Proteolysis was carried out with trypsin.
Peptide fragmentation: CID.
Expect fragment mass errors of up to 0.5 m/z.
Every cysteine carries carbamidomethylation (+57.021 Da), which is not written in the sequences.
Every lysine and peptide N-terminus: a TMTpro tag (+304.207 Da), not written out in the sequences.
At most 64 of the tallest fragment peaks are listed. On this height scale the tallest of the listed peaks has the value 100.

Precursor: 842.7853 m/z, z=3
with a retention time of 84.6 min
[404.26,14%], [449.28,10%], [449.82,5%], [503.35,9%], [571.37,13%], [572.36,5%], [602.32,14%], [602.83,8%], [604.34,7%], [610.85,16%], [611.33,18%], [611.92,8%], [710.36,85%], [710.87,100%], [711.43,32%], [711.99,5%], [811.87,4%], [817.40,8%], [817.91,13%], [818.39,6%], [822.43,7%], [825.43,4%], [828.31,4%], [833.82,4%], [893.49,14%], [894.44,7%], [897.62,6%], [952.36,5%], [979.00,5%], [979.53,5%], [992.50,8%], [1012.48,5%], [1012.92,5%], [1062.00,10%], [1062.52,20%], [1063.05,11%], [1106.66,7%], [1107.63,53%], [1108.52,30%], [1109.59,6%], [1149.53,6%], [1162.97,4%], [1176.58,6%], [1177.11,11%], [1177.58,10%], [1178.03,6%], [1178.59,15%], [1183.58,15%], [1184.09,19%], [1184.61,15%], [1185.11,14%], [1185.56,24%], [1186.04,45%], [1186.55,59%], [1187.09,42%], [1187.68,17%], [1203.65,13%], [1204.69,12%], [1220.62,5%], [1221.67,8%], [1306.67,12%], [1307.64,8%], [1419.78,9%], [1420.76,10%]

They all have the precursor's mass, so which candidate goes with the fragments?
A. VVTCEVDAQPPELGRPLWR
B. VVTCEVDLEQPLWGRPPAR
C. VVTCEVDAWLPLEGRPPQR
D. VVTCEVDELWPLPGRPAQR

Answer A: VVTCEVDAQPPELGRPLWR. Counting the matched b and y ions gives 20 for A, 16 for B, 15 for C and 14 for D.

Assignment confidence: 99%
Peak assignments:
710.87: y_12²⁺
1107.63: b_7
1108.52: b_7 13C
1062.52: y_18²⁺
611.33: y_10²⁺
1178.59: b_8
602.32: y_10-NH3²⁺ or y_10-H2O²⁺
404.26: b_1
893.49: b_5
817.91: y_14²⁺
571.37: y_4
1203.65: y_10-NH3
1306.67: b_9
1177.11: b_18²⁺
449.28: y_7²⁺
1420.76: y_12 13C
1419.78: y_12
503.35: b_2
1307.64: b_9 13C
992.50: b_6
894.44: b_5 13C
1106.66: y_9-NH3
604.34: b_3
897.62: y_7
1220.62: y_10
572.36: y_4 13C
979.00: b_15²⁺
1012.48: y_17²⁺